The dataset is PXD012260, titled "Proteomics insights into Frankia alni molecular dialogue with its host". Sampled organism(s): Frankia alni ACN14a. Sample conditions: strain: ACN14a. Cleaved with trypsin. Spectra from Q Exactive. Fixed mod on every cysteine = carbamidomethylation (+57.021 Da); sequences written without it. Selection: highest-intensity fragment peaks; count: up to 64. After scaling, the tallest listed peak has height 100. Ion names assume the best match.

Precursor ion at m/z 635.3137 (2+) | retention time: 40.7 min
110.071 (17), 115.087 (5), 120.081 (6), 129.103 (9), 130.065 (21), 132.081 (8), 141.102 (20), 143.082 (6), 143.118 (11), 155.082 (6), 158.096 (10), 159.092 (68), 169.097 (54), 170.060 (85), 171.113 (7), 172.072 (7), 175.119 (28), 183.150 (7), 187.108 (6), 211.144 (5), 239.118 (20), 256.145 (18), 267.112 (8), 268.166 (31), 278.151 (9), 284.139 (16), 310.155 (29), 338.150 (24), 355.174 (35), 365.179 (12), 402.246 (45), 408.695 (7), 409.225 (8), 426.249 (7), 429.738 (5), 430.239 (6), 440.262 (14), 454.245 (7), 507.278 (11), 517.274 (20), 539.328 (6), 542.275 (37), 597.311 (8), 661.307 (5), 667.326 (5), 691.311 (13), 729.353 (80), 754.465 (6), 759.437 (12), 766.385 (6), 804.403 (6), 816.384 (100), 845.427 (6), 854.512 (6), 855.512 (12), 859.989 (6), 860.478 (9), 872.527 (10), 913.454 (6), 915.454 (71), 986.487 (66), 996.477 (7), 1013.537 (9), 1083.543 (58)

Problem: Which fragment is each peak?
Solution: 816.384 = y8; 729.353 = y7; 915.454 = y9; 159.092 = imm. W; 986.487 = y10; 1083.543 = y11; 169.097 = int PA; 402.246 = y4; 542.275 = y11²⁺; 355.174 = b3; 268.166 = int PAV; 175.119 = y1; 141.102 = int PA-CO; 517.274 = y5; 256.145 = a2; 284.139 = b2; 365.179 = y7²⁺; 143.118 = int AV-CO; 408.695 = y8²⁺; 426.249 = a4; 171.113 = int AV; 454.245 = b4; 187.108 = int VS

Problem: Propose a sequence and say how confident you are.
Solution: WPAVSPDDAGVR - 0.99